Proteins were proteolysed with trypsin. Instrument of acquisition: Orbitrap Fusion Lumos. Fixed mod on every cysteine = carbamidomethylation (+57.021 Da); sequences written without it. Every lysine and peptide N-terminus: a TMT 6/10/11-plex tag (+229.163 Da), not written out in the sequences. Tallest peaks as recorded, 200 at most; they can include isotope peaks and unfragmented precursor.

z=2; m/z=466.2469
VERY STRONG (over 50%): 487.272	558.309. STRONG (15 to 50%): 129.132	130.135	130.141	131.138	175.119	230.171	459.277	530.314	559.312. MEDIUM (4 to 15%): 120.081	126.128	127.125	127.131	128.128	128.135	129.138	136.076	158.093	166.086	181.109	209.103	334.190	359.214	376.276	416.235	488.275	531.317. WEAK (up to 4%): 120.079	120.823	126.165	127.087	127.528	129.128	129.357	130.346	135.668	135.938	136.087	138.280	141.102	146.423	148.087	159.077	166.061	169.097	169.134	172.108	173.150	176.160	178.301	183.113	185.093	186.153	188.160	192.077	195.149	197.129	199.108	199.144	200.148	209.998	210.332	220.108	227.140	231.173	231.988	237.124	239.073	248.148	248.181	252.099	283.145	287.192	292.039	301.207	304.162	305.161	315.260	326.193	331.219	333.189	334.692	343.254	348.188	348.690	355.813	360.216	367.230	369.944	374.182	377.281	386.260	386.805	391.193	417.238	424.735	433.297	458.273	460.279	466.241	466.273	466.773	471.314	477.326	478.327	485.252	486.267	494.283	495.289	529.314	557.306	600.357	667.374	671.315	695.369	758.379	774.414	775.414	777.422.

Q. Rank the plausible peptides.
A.
  EGAAHAF - 95%

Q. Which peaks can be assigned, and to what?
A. b4 558.309, b3 487.272, a4 530.314, intact tag 230.171, a3 459.277, b4 iso1 559.312, tag reporter 130.141, tag reporter 129.132, tag reporter 131.138, tag reporter 130.135, tag reporter 127.131, tag reporter 129.138, tag reporter 128.135, tag reporter 128.128, tag reporter 126.128, b3 iso1 488.275, y1 166.086, tag reporter 127.125, b2 416.235, imm F 120.081, b1 359.214, AH-CO internal 181.109, AH internal 209.103, a4 iso1 531.317, b5++ 348.188, a1 331.219, a5 667.374, a3 iso1 460.279, y2 237.124, b5 695.369, intact tag iso1 231.173, y3 374.182, b5++ iso1 348.690, b2 iso1 417.238, tag reporter 129.128, b1 iso1 360.216

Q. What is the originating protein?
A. F-actin-capping protein subunit alpha-1 (Capza1, P47753), residues 48 to 54; the same sequence is also encoded elsewhere (other genes: 1).